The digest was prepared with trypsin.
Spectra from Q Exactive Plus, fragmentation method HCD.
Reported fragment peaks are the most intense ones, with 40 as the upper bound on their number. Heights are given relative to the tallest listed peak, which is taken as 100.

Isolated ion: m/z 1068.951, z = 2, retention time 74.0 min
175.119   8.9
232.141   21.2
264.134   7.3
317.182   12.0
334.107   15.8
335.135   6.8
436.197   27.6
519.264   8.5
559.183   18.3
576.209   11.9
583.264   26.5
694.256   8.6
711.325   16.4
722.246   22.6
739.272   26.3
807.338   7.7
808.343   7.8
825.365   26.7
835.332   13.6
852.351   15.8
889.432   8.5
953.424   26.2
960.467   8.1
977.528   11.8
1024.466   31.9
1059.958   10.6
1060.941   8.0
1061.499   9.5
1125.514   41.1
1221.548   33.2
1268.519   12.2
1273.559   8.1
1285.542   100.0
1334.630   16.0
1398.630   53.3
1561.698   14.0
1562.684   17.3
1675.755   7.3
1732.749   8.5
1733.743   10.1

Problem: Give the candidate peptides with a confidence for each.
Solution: MSDAGNYIC[+57.0215]TAQNQFGM[+15.9949]GR
Certainty: firm
Also possible: n/a

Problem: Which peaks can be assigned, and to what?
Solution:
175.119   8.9 y1
232.141   21.2 y2
264.134   7.3 ?
317.182   12.0 ?
334.107   15.8 b3
335.135   6.8 internal GNY
436.197   27.6 y4
519.264   8.5 y5-CH4SO
559.183   18.3 b6-NH3
576.209   11.9 b6
583.264   26.5 y5
694.256   8.6 ?
711.325   16.4 y6
722.246   22.6 b7-NH3
739.272   26.3 b7
807.338   7.7 ?
808.343   7.8 y7-NH3
825.365   26.7 y7
835.332   13.6 b8-NH3
852.351   15.8 b8
889.432   8.5 y8-CH4SO
953.424   26.2 y8
960.467   8.1 y9-CH4SO
977.528   11.8 ?
1024.466   31.9 y9
1059.958   10.6 p-H2O++
1060.941   8.0 ?
1061.499   9.5 ?
1125.514   41.1 y10
1221.548   33.2 y11-CH4SO
1268.519   12.2 y11-NH3
1273.559   8.1 ?
1285.542   100.0 y11
1334.630   16.0 y12-CH4SO
1398.630   53.3 y12
1561.698   14.0 y13
1562.684   17.3 ?
1675.755   7.3 y14
1732.749   8.5 y15
1733.743   10.1 y15 isotope

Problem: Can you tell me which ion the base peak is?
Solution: The peak at m/z 1285.542 is the ion y11, which here means the last 11 residues (CTAQNQFGMGR), charge 1+.

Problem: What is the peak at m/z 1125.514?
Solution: m/z 1125.514 corresponds to y10, i.e. the last 10 residues (TAQNQFGMGR), charge 1+.

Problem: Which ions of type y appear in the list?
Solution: y1, y2, y4, y5, y6, y7, y8, y9, y10, y11, y12, y13, y14 and y15.